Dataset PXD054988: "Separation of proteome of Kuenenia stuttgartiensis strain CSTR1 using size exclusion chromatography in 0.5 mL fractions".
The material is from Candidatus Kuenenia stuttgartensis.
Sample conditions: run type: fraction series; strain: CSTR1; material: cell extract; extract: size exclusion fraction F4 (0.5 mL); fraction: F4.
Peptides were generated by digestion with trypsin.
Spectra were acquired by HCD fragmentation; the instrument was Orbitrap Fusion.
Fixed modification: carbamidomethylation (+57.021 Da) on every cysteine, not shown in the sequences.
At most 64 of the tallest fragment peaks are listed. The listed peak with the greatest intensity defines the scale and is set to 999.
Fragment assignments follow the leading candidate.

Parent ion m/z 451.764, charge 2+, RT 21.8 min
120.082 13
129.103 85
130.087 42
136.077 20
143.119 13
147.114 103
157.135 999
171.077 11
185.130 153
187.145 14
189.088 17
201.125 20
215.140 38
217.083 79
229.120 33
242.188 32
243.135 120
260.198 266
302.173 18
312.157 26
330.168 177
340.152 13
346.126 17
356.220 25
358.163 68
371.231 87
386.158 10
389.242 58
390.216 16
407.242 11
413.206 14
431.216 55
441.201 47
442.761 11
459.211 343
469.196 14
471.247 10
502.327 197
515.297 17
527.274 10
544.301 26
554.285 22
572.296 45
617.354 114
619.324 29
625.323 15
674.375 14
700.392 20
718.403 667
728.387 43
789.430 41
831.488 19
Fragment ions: [(129.103, "y1-H2O"), (130.087, "y1-NH3"), (147.114, "y1"), (157.135, "a2"), (185.130, "b2"), (187.145, "internal-IT-CO"), (189.088, "internal-TD-CO"), (201.125, "internal-DL-CO"), (215.140, "internal-IT"), (217.083, "internal-TD"), (229.120, "internal-DL"), (242.188, "y2-H2O"), (243.135, "internal-LE"), (260.198, "y2"), (312.157, "internal-ITD-H2O"), (330.168, "internal-ITD"), (340.152, "internal-DLE-H2O"), (356.220, "internal-LEI"), (358.163, "internal-DLE"), (371.231, "y3-H2O"), (389.242, "y3"), (407.242, "y7-H2O(2+)"), (442.761, "precursor-H2O(2+)"), (459.211, "internal-TDLE"), (471.247, "internal-DLEI"), (502.327, "y4"), (617.354, "y5"), (625.323, "b6-H2O"), (700.392, "y6-H2O"), (718.403, "y6"), (831.488, "y7")]
Best candidate: AITDLEIK, confident
PTMs: none; Molecular formula: C40H71N9O14; Monoisotopic mass: 901.5120 Da; Share of listed intensity explained: 89%; Bonds covered: 7 of 7; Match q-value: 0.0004; From protein: DNA-directed RNA polymerase subunit beta (rpoB, Q1Q128); Precursor neutral mass: 901.513 Da; Order not shown by the fragments: none